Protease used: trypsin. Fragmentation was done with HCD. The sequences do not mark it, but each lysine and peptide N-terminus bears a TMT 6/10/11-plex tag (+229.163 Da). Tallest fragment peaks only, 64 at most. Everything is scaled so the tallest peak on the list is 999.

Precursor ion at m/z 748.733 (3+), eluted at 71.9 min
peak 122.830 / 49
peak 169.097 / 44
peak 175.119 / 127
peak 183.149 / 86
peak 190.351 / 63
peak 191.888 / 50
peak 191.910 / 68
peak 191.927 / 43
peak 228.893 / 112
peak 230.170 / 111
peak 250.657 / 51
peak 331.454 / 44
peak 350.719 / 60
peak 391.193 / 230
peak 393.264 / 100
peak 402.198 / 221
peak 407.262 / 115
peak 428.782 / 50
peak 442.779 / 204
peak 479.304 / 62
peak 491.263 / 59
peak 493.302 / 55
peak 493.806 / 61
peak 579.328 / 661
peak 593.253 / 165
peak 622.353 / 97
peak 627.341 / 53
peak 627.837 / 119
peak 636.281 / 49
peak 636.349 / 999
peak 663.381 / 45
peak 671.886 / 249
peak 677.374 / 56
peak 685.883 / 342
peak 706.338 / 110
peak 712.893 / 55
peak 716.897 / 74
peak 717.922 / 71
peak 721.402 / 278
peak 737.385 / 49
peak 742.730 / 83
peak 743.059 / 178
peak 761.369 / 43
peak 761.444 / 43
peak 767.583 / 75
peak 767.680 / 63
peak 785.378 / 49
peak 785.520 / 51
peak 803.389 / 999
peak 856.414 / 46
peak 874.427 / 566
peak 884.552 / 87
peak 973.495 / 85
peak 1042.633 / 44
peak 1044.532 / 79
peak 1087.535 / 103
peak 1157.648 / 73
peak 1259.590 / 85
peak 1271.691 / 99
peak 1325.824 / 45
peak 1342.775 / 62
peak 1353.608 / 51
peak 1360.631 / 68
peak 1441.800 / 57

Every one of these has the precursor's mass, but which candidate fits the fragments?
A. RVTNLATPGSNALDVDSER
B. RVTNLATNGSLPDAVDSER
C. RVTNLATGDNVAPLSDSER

C

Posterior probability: 99%
Assignments: 169.097 is internal-AP, 175.119 is y1, 230.170 is cleaved tag, 350.719 is b4++, 391.193 is y3, 402.198 is y7++, 407.262 is b5++, 442.779 is b6++, 493.302 is b7++, 493.806 is b7++ M+1, 579.328 is b9++, 593.253 is y5, 627.341 is b10-H2O++, 627.837 is b10-NH3++, 636.349 is b10++, 677.374 is b11-NH3++, 685.883 is b11++, 706.338 is y6, 712.893 is b12-NH3++, 721.402 is b12++, 742.730 is precursor-H2O+++, 743.059 is precursor-NH3+++, 785.378 is y7-H2O, 803.389 is y7, 856.414 is y8-H2O, 874.427 is y8, 884.552 is b6, 973.495 is y9, 1087.535 is y10, 1157.648 is b9, 1259.590 is y12, 1271.691 is b10, 1360.631 is y13, 1441.800 is b12